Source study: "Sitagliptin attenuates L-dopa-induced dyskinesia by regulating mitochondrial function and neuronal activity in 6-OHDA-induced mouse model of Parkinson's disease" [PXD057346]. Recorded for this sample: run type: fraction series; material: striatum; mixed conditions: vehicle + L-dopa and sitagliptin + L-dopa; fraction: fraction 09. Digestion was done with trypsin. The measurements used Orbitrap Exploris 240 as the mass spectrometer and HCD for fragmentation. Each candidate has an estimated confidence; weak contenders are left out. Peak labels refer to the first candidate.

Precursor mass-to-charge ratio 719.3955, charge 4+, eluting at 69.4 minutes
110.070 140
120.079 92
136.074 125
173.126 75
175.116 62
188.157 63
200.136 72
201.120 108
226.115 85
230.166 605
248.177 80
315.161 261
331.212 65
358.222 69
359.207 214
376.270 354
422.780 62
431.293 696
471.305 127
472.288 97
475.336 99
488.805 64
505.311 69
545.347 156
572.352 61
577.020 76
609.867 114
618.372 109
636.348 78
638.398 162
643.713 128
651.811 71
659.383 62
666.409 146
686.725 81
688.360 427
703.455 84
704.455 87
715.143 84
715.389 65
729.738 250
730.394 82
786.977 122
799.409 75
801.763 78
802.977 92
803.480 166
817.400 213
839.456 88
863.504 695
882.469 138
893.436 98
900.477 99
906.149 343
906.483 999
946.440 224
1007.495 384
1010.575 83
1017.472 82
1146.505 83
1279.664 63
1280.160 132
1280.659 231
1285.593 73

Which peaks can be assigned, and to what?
{"y3^2": 431.293, "intact tag": 230.166, "b4": 688.360, "b15^2": 1007.495, "y1": 376.270, "y14^3": 729.738, "b6": 946.440, "b1": 359.207, "b5": 817.400, "y5^2": 545.347, "y7^2": 666.409, "y12^3": 643.713, "y9^2": 786.977, "y6^2": 609.867, "b13^2": 893.436, "b2": 472.288, "y17^3": 839.456, "precursor-NH3^4": 715.143, "b7": 1017.472, "y13^3": 686.725, "y16^3": 801.763, "y10^3": 577.020, "b9-NH3": 1285.593, "b9^2": 651.811, "a1": 331.212, "precursor-NH3^4+i": 715.389, "y4^2": 488.805, "y3-NH3^2": 422.780}

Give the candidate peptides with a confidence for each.
1) (tmt)-ELTDEEAERLQLEIDQK(tmt)K(tmt) | 99%

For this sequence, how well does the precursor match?
By calculation the m/z is 719.4061, which means an error of -14.8 ppm.